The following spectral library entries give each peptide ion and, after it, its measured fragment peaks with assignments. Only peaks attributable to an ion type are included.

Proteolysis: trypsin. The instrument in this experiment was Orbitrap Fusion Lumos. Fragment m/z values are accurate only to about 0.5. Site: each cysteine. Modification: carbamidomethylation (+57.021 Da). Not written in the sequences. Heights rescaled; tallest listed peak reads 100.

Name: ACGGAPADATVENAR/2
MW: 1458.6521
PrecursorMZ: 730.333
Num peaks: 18
204.1 1 a_2
232.1 3 b_2
346.2 6 b_4
360.2 2 y_3
389.2 6 a_5
417.2 5 b_5
489.3 2 y_4
522.5 11 y_10(2+)
588.4 3 y_5
689.5 5 y_6
760.4 11 y_7
875.5 10 y_8
946.5 6 y_9
1025.5 3 y_10-H2O
1043.6 100 y_10
1114.6 6 y_11
1171.6 6 y_12
1228.7 25 y_13
Posterior probability: 99%

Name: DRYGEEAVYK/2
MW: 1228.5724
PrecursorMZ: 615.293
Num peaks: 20
255.2 2 b_2-NH3
292.3 4 y_2-H2O
310.2 30 y_2
409.3 5 y_3
480.3 5 y_4
558.0 34 y_9(2+)
606.7 10 precursor-H2O(2+)
609.4 2 y_5
621.3 6 b_5
750.3 18 b_6
777.5 2 y_7-H2O
795.4 3 y_7
804.4 2 b_7-NH3
821.4 59 b_7
892.5 42 a_8
903.4 3 b_8-NH3
920.4 100 b_8
958.5 9 y_8
1055.5 23 a_9
1083.5 47 b_9
Posterior probability: 99%

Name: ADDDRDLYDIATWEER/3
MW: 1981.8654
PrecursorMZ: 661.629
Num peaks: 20
175.2 4 y_1
304.3 6 y_2
433.3 9 y_3
540.3 10 b_9(2+)
619.4 28 y_4
688.3 7 b_6
720.4 49 y_5
773.4 17 y_6-H2O or a_7
783.3 4 b_7-H2O
791.4 52 y_6
801.4 21 b_7
886.5 6 y_7-H2O
899.1 7 y_14(2+)
904.5 12 y_7
964.4 12 b_8
1001.5 7 y_8-H2O
1019.5 14 y_8
1079.5 100 b_9
1192.5 13 b_10
1263.6 8 b_11
Posterior probability: 99%

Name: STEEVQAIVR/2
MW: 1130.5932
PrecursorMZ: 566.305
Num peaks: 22
171.1 10 b_2-H2O
175.1 6 y_1
189.2 9 b_2
274.2 8 y_2
300.1 14 b_3-H2O
318.1 5 b_3
387.3 11 y_3
429.1 9 b_4-H2O
440.2 5 y_4-H2O
447.2 15 b_4
458.3 43 y_4
528.2 10 b_5-H2O
546.3 8 b_5
557.5 21 precursor-H2O(2+)
569.3 9 y_5-NH3
586.4 73 y_5
668.5 5 y_6-NH3
685.4 68 y_6
796.5 7 y_7-H2O
814.5 82 y_7
925.6 10 y_8-H2O
943.6 100 y_8
Posterior probability: 99%

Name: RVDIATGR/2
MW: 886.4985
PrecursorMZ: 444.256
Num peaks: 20
158.1 10 y_1-NH3
175.1 14 y_1
215.2 13 y_2-NH3
316.2 9 y_3-NH3
333.2 5 y_3
354.3 7 b_3-NH3
371.2 60 b_3
404.3 11 y_4
484.4 19 b_4
517.3 100 y_5
555.3 28 b_5
556.5 3 b_5 M+1
632.5 44 y_6
638.5 9 b_6-H2O
656.4 20 b_6
657.6 3 b_6 M+1
685.4 11 a_7
695.5 6 b_7-H2O
713.4 35 b_7
731.4 76 y_7
Posterior probability: 99%